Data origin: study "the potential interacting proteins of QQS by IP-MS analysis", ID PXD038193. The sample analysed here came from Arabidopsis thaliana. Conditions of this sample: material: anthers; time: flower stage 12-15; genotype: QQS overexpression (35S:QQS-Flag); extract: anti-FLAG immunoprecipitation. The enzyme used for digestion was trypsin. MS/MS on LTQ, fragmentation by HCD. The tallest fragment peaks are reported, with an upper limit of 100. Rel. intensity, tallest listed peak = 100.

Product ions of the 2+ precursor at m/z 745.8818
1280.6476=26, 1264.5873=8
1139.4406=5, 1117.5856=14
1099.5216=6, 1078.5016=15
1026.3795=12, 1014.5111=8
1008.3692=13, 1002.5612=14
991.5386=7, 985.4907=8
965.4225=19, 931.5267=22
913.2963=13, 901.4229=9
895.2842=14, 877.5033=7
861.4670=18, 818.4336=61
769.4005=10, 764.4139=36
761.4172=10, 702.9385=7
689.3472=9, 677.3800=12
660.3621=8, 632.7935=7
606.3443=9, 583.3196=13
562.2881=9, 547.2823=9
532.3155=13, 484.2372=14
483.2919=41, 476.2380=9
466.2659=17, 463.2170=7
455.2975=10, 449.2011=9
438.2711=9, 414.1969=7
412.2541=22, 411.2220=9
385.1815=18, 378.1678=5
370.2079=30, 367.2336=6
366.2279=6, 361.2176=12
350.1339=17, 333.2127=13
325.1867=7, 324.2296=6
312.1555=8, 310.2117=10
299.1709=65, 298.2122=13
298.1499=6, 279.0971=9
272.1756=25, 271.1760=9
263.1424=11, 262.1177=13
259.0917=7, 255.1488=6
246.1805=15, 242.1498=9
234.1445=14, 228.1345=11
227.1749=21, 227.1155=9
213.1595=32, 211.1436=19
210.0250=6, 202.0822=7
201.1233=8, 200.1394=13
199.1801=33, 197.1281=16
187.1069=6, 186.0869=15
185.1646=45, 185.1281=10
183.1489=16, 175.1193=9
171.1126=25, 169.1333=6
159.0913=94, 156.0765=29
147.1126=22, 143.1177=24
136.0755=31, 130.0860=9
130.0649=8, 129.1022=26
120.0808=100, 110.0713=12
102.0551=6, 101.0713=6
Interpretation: LLWLM(ox)ENVDDVK
Match confidence: 0.99
Mods: oxidation on M5
Chemical formula: C67H107N15O21S
Calculated mass: 1489.7487 Da
Precursor mass error: +0.3 ppm
Share of listed intensity explained: 21%
Precursor neutral mass: 1489.749 Da
Matched peaks: 159.0913: immonium W; 199.1801: a2; 129.1022: y1-H2O; 1280.6476: b11-CH4SO; 147.1126: y1; 227.1749: b2; 965.4225: y8; 246.1805: y2; 1078.5016: y9; 476.2380: y4; 901.4229: y8-CH4SO; 689.3472: y6; 130.0860: y1-NH3; 1264.5873: y10; 1014.5111: y9-CH4SO; 632.7935: y10^2; 102.0551: immonium E